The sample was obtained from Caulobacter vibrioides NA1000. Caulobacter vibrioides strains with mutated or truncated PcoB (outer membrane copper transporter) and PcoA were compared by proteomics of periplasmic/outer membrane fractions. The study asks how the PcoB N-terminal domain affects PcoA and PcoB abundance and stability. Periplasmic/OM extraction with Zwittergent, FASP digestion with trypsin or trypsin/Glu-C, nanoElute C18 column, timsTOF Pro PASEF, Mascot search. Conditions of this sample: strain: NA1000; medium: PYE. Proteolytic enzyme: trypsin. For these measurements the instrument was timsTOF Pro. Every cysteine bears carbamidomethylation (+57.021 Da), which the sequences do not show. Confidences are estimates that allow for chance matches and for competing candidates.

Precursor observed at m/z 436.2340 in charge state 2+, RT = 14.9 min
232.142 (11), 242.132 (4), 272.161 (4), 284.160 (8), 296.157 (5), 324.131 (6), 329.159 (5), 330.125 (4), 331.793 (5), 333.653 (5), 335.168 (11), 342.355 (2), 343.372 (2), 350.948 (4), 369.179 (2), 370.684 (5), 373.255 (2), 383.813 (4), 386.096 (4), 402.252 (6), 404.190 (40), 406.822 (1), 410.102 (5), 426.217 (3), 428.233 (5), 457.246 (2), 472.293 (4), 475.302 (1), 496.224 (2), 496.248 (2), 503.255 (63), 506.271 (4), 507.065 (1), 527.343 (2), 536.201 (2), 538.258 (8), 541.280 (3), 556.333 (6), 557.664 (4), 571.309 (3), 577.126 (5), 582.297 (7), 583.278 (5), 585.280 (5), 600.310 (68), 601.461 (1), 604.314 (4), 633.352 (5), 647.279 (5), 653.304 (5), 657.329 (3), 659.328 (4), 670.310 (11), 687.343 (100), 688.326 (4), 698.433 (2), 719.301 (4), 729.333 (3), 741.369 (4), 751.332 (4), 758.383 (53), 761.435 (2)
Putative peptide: IASPVGDGR [99%]
Chemical formula: C36H62N12O13
Explained intensity: 69%
Backbone bonds with an ion: 6 of 8
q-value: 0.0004
Source protein: TonB-dependent receptor (CCNA_02895, A0A0H3CBQ7)
Position in protein: 594-602
Species: Caulobacter vibrioides
Residues the ladder does not order: G6-D7, G8-R9
What each peak is: 232.142: y2+ | 404.190: y4+ | 503.255: y5+ | 600.310: y6+ | 687.343: y7+ | 758.383: y8+ | 272.161: b3+ | 329.159: y3-H2O+ | 582.297: y6-H2O+ | 583.278: y6-NH3+ | 670.310: y7-NH3+ | 335.168: y7-H2O++ | 370.684: y8-H2O++ | 284.160: internal SPV | 369.179: internal PVGD